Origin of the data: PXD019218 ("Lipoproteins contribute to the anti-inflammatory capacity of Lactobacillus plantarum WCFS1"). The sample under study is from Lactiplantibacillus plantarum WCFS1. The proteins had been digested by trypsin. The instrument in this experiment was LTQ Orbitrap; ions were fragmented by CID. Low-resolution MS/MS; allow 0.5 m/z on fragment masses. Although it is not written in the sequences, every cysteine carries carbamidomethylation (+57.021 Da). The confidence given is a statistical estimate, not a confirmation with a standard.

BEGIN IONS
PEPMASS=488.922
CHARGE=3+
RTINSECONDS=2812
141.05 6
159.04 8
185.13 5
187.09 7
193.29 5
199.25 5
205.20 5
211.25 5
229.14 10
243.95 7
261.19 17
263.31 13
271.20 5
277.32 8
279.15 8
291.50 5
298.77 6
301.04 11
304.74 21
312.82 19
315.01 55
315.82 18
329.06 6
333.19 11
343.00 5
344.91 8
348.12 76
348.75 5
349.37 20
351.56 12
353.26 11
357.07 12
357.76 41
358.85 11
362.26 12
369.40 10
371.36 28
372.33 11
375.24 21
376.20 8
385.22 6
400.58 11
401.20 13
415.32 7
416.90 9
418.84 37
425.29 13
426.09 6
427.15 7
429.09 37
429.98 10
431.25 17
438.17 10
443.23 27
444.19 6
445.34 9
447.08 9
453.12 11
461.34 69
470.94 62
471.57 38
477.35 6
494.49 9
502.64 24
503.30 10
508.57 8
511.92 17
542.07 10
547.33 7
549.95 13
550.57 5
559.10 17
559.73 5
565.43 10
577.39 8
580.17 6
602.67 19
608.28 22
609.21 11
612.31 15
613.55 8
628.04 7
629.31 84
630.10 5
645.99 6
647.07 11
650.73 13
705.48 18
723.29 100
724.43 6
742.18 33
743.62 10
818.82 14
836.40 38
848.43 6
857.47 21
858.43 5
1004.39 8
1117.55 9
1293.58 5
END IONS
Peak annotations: 261.19 [y_2 +NK]; 348.12 [y_3 +S]; 461.34 [y_4 +I]; 608.28 [y_5 +F]; 304.74 [y_5++]; 723.29 [y_6 +D]; 362.26 [y_6++]; 836.40 [y_7 +L]; 418.84 [y_7++]; 511.92 [y_8++ +W]; 547.33 [y_9++ +A]; 647.07 [y_11++ +AQ]; 629.31 [b_6]; 315.01 [b_6++]; 742.18 [b_7 +L]; 857.47 [b_8 +D]; 429.09 [b_8++]; 1004.39 [b_9 +F]; 1117.55 [b_10 +I]; 559.10 [b_10++]; 650.73 [b_12-H2O++]; 443.23 [b_5 or y_4-H2O]; 502.64 [b_9++ or y_8-H2O++]; 159.04 [imm(W)]; 609.21 [y_5 isotope]; 724.43 [y_6 isotope]; 858.43 [b_8 isotope]
Putative IDs:
#1 TAAQAWLDFISNK (confidence 0.99)
Elemental formula: C67H101N17O20 | Calculated monoisotopic mass: 1463.7409 Da | Intensity explained: 49% | Backbone bonds with an ion: 9 of 12 | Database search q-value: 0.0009 | Source protein: Maltodextrin-binding protein (mdxE, F9USY7) | Location: 313-325 | Neutral mass: 1463.744 Da | Stretches of unproven order: T1-A2, A3-Q4, N12-K13